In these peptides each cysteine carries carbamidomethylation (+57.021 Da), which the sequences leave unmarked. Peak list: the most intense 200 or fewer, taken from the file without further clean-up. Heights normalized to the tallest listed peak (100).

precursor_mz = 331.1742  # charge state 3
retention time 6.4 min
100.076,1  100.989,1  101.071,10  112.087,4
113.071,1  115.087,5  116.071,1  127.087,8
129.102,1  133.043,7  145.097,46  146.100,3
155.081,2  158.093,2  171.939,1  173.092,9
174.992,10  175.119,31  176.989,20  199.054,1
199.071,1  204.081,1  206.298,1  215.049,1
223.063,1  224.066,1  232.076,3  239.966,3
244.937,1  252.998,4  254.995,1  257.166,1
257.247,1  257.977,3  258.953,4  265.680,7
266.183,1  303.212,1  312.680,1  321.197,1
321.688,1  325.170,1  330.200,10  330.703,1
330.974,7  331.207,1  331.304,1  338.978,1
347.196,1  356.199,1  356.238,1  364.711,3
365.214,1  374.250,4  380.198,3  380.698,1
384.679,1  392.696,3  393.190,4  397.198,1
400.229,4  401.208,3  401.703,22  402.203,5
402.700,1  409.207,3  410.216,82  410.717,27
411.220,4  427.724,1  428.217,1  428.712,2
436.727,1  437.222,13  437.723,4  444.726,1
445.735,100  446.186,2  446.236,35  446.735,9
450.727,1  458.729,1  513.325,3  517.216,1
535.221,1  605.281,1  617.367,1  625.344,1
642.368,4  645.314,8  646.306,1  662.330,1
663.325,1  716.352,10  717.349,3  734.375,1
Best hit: TACERAKR
Confidence: 99%
Modified residues: only the fixed ones
Elemental formula: C38H70N16O13S
Calculated monoisotopic mass: 990.5029 Da
Precursor error: -2.1 ppm
Intensity explained: 73%
Backbone bonds with an ion: 6 of 7
Fragment annotation: 175.12 -> y1, 303.21 -> y2, 374.25 -> y3, 265.68 -> y4 2+, 410.22 -> y6 2+, 445.74 -> y7 2+, 173.09 -> b2, 409.21 -> b7 2+, 158.09 -> y1-NH3, 356.24 -> y3-H2O, 513.33 -> y4-NH3, 257.17 -> y4-NH3 2+, 642.37 -> y5-NH3, 321.20 -> y5-H2O 2+, 321.69 -> y5-NH3 2+, 401.21 -> y6-H2O 2+, 401.70 -> y6-NH3 2+, 436.73 -> y7-H2O 2+, 437.22 -> y7-NH3 2+, 155.08 -> b2-H2O, 145.10 -> a2, 325.17 -> p-H2O 3+, 204.08 -> int AC-CO, 232.08 -> int AC, 517.22 -> int ACER, 112.09 -> imm. R-NH3, 133.04 -> imm. C(cam), 146.10 -> a2 iso1, 266.18 -> y4 2+ iso1, 402.20 -> y6-NH3 2+ iso1, 410.72 -> y6 2+ iso1, 411.22 -> y6 2+ iso2, 437.72 -> y7-NH3 2+ iso1, 446.24 -> y7 2+ iso1, 446.74 -> y7 2+ iso2

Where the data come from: Biological source: Homo sapiens. The enzyme used for digestion was trypsin. Peptide fragmentation: HCD.